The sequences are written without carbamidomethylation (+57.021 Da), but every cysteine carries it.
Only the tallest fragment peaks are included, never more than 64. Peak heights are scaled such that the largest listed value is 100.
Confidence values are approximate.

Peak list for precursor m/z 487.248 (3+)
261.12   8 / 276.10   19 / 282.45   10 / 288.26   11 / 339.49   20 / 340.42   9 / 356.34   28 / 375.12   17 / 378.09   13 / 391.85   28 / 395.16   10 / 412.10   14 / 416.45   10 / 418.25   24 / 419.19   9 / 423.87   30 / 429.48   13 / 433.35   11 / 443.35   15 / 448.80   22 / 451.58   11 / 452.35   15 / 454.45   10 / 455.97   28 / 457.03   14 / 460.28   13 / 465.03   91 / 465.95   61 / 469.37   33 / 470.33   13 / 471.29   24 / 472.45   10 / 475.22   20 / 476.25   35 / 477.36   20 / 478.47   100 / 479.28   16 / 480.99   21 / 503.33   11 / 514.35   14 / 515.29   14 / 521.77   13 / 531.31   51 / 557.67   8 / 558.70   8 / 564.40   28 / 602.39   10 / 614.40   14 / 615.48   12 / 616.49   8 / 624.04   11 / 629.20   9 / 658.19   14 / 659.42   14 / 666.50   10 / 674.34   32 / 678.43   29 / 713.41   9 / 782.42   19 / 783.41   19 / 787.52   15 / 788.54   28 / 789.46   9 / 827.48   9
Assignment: AGEKVEPAM(+15.99)IENR, 0.80; or something unlisted, 0.20
Peak assignments: 418.25 (y3), 531.31 (y4), 678.43 (y5), 375.12 (y6^2), 423.87 (y7^2), 666.50 (y11^2), 614.40 (b6), 356.34 (b7^2), 782.42 (b8), 391.85 (b8^2), 465.03 (b9^2), 521.77 (b10^2), 419.19 (y3 M+1)

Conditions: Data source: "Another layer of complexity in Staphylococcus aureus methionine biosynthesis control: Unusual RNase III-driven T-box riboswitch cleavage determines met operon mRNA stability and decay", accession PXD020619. The specimen is from Staphylococcus aureus subsp. aureus str. Newman. The sample: strain: Newman; material: cells; medium: chemically defined medium without methionine; treatment: methionine addition after methionine deprivation; dose: 10 mM methionine; time: 240 min after methionine addition; method: Orbitrap Elite, label-free. The protease used was trypsin. Fragmentation method: CID. Fragments were measured at unit resolution, so match them within 0.5 m/z.